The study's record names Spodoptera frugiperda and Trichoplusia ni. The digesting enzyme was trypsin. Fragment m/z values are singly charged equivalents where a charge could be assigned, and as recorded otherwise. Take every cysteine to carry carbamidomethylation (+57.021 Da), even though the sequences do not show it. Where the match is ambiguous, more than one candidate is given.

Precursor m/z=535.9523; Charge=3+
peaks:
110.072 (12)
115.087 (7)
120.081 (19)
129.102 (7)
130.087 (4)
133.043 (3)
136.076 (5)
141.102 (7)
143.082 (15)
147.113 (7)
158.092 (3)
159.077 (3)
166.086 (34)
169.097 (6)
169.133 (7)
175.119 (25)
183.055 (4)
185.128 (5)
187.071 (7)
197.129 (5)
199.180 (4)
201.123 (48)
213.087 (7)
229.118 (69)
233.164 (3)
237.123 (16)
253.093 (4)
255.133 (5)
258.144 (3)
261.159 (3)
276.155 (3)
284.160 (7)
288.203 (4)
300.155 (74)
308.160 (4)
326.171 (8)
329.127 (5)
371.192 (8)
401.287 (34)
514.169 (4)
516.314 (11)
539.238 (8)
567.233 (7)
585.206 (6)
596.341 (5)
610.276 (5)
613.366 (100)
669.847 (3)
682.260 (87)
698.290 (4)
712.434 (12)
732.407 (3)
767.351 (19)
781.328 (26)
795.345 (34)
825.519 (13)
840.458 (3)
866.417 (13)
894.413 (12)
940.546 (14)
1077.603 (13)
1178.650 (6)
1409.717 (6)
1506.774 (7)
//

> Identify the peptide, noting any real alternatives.
VPACTHDLVPDLLR, 0.99

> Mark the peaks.
mz,ion
175.12,y1
288.20,y2
401.29,y3
516.31,y4
613.37,y5
712.43,y6
825.52,y7
940.55,y8
1077.60,y9
1178.65,y10
669.85,y11++
1409.72,y12
1506.77,y13
197.13,b2
781.33,b7
894.41,b8
158.09,y1-NH3
596.34,y5-NH3
169.13,a2
866.42,a8
326.17,int. PDL
329.13,int. PAC
514.17,int. CTHD
567.23,int. PACTH
682.26,int. PACTHD
110.07,imm. H
133.04,imm. C(cam)

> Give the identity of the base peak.
That's y5 at m/z 613.366, in other words the last 5 residues (PDLLR), charge 1+.

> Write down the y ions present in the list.
y1, y2, y3, y4, y5, y6, y7, y8, y9, y10, y11, y12 and y13.